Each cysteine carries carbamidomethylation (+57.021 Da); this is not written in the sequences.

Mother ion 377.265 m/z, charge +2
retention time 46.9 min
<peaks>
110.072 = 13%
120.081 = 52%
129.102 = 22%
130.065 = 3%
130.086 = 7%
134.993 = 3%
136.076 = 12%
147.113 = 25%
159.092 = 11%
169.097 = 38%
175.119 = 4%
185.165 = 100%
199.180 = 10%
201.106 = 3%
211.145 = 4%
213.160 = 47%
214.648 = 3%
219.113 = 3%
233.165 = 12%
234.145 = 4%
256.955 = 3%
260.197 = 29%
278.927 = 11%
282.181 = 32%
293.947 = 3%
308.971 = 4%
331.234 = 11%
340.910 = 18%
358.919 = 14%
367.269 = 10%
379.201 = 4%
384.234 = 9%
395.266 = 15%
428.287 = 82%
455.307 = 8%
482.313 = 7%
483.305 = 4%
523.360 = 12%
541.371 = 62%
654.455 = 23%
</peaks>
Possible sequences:
* VLLPAIK 0.50
* VLIPALK 0.50
Leucine and isoleucine cannot be told apart here.
Observed mass: 752.515 Da
Peaks accounted for, taking the likeliest candidate:
<peaks>
110.072 = 13% <unassigned>
120.081 = 52% <unassigned>
129.102 = 22% <y1-H2O>
130.065 = 3% <unassigned>
130.086 = 7% <y1-NH3>
134.993 = 3% <unassigned>
136.076 = 12% <unassigned>
147.113 = 25% <y1>
159.092 = 11% <unassigned>
169.097 = 38% <PA internal>
175.119 = 4% <unassigned>
185.165 = 100% <a2>
199.180 = 10% <unassigned>
201.106 = 3% <unassigned>
211.145 = 4% <LP internal>
213.160 = 47% <b2>
214.648 = 3% <y4^2>
219.113 = 3% <unassigned>
233.165 = 12% <unassigned>
234.145 = 4% <unassigned>
256.955 = 3% <unassigned>
260.197 = 29% <y2>
278.927 = 11% <unassigned>
282.181 = 32% <LPA internal>
293.947 = 3% <unassigned>
308.971 = 4% <unassigned>
331.234 = 11% <y3>
340.910 = 18% <unassigned>
358.919 = 14% <unassigned>
367.269 = 10% <unassigned>
379.201 = 4% <unassigned>
384.234 = 9% <unassigned>
395.266 = 15% <LLPA internal>
428.287 = 82% <y4>
455.307 = 8% <unassigned>
482.313 = 7% <unassigned>
483.305 = 4% <unassigned>
523.360 = 12% <unassigned>
541.371 = 62% <y5>
654.455 = 23% <y6>
</peaks>

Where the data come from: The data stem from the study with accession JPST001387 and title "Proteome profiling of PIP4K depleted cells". The material is from Homo sapiens. Conditions of this sample: strain: U2OS; material: cells. Digestion enzyme: trypsin. The instrument used was Q Exactive.